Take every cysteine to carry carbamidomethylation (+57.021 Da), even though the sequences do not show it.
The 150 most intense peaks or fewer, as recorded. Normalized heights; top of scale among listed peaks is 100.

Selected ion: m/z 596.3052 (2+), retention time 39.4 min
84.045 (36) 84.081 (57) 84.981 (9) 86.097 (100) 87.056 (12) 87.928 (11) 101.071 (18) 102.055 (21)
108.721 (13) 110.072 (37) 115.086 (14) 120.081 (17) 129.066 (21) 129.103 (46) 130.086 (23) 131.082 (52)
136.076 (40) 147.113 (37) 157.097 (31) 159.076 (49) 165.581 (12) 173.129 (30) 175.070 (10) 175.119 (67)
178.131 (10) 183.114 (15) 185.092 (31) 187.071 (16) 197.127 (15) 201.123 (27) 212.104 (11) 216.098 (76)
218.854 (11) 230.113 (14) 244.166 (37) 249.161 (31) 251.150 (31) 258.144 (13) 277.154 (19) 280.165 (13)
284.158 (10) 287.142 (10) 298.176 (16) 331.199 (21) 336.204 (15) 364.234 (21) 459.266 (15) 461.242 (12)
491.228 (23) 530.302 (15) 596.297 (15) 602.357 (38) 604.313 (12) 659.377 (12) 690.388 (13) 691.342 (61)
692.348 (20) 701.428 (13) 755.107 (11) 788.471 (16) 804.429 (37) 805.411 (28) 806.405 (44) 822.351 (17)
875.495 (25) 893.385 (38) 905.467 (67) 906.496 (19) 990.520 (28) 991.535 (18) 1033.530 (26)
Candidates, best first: {"SAGATLSICSPK": "99%"}
Modifications: only the fixed ones | Formula: C49H86N14O18S | Calculated mass: 1190.5965 Da | Error: -0.6 ppm | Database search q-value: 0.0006 | Protein: E3 ubiquitin/ISG15 ligase TRIM25 (TRIM25, Q14258) | Protein's organism: Homo sapiens | Neutral mass: 1190.596 Da | Peptide ends: one end was not made by the enzyme
Peak assignments:
immonium K-NH3	84.081
immonium L/I	86.097
y1-H2O	129.103
y1-NH3	130.086
a2	131.082
y1	147.113
b2	159.076
int GAT-H2O	212.104
b3	216.098
int GAT	230.113
y2	244.166
y3	331.199
y4	491.228
y5	604.313
y6	691.342
y6 13C	692.348
y7	804.429
y10	1033.530

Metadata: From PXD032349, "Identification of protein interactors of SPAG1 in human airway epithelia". Sample from Homo sapiens. Enzymatic digestion was performed using trypsin. Spectra from Q Exactive HF, fragmentation method HCD.